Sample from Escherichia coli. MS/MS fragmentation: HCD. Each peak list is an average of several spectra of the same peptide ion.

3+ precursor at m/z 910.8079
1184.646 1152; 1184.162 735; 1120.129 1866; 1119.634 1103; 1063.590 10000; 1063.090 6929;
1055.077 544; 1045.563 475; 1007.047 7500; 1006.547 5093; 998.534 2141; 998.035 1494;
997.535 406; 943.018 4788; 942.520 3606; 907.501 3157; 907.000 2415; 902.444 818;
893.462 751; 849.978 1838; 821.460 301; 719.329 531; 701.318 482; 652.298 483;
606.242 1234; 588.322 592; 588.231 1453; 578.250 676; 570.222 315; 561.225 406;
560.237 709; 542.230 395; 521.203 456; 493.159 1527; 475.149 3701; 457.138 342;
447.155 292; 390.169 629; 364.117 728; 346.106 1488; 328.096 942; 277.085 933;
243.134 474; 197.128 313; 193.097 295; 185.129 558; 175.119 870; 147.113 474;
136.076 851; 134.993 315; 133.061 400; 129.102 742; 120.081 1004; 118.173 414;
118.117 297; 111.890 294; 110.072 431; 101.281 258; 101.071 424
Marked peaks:
Q immonium 101.071
y1 175.119
internal-LA 185.129
internal-EI 243.134
internal-M[Oxidation]E 277.085
b3-H2O 346.106
b3 364.117
internal-M[Oxidation]EI 390.169
b4-H2O 475.149
b4 493.159
a5 578.250
b5-H2O 588.231
y4 588.322
b5 606.242
b6-H2O 701.318
b6 719.329
y15 2+ 821.460
y16 2+ 849.978
y17 2+ 907.000
y17 2+ isotope 907.501
y18 2+ 942.520
y18 2+ isotope 943.018
y19-H2O 2+ 997.535
y19-NH3 2+ 998.035
y8-H2O 998.534
y19 2+ 1006.547
y19 2+ isotope 1007.047
y20 2+ 1063.090
y20 2+ isotope 1063.590
y21 2+ 1119.634
y21 2+ isotope 1120.129
y22 2+ 1184.162
y22 2+ isotope 1184.646
Likeliest peptide: ESM[Oxidation]EIIQANGATLAGVLISLDRQER [probable, 90%]
Mods: oxidation on M3; Theoretical neutral mass: 2729.4018 Da; Intensity explained: 84%; Protein: Orotate phosphoribosyltransferase (pyrE, P0A7E3); Residues: 135-159; Stretches of unproven order: E1-M3, A11-D21, R22-E24